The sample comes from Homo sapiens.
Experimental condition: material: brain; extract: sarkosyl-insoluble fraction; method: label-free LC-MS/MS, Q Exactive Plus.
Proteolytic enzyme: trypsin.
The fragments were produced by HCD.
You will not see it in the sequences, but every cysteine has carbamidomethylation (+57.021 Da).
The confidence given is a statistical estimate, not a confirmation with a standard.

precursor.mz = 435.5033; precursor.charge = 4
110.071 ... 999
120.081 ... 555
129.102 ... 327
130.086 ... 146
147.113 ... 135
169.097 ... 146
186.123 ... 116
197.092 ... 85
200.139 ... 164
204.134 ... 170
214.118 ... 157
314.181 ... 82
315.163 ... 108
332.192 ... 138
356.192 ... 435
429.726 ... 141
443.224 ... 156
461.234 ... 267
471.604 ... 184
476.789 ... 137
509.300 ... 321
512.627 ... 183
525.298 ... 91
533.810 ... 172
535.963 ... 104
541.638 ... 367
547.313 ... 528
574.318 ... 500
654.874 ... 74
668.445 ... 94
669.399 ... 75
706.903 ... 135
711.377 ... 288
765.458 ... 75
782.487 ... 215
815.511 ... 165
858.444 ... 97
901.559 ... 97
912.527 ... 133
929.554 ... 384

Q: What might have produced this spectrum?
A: VNLARLTLFHIEQGK
Est. probability: 99%

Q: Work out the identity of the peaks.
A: 110.071: immonium H, 120.081: immonium F, 547.313: y14^3, 574.318: y5, 356.192: y6^2, 129.102: y1-H2O, 509.300: y13^3, 711.377: y6, 461.234: y4, 471.604: y12^3, 512.627: b13^3, 204.134: y2, 214.118: b2, 443.224: y4-H2O, 130.086: y1-NH3, 429.726: y7^2, 332.192: y3, 706.903: y12^2, 147.113: y1, 186.123: a2, 315.163: y3-NH3, 858.444: y7, 197.092: b2-NH3, 314.181: y3-H2O

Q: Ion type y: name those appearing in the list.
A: y1, y2, y3, y4, y5, y6, y7, y12, y13 and y14.

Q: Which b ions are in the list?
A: b2 and b13.

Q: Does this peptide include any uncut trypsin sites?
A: Yes; the enzyme missed 1, after R5.

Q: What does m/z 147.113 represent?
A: Peak at m/z 147.113, assigned y1: the last residue (K), charge 1+.